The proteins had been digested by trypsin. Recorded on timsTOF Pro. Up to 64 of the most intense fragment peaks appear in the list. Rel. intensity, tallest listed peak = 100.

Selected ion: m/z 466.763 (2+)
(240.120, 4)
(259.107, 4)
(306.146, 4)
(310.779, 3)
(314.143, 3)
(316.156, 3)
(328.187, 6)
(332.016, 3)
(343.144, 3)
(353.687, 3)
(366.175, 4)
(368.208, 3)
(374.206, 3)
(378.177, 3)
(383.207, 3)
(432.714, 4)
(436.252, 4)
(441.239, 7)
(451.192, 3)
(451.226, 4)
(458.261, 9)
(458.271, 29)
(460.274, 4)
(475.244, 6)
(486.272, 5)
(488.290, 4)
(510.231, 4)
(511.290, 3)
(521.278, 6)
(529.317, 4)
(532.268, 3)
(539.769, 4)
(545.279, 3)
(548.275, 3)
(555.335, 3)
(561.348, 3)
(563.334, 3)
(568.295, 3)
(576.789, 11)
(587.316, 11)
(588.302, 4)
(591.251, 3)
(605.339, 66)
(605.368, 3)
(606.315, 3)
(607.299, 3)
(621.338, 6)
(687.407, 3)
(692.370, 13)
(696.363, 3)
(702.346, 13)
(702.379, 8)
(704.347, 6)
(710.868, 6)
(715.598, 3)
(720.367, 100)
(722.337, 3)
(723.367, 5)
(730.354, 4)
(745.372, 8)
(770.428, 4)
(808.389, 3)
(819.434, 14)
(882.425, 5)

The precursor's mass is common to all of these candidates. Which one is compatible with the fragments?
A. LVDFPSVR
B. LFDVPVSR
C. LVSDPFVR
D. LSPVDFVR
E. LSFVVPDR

Answer: A
In terms of matched b and y ions, the counts are 5 for A, 2 for B, 2 for C, 1 for D and 2 for E.

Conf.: 98%
Fragment matches: 328.187 is b3; 458.271 is y4; 605.339 is y5; 720.367 is y6; 819.434 is y7